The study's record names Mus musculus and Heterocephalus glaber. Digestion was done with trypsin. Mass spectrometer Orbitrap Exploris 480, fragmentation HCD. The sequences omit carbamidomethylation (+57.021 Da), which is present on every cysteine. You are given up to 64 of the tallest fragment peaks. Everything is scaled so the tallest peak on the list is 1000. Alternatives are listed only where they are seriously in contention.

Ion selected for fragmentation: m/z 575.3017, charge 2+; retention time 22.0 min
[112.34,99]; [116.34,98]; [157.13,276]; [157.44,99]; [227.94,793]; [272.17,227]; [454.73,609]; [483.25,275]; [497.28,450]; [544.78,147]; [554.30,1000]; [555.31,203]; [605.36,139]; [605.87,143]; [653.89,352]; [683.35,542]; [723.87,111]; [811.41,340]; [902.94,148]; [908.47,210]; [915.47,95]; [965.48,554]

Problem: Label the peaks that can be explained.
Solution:
157.13  a2
272.17  y2
454.73  y9++
483.25  y10++
497.28  y5
554.30  y6
683.35  y7
811.41  y8
908.47  y9
965.48  y10

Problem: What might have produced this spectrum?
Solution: ALGPQEGPGAPR [90%]

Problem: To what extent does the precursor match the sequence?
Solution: Computed m/z 575.3042, giving -4.3 ppm error.

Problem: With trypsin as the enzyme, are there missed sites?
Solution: Count: 0.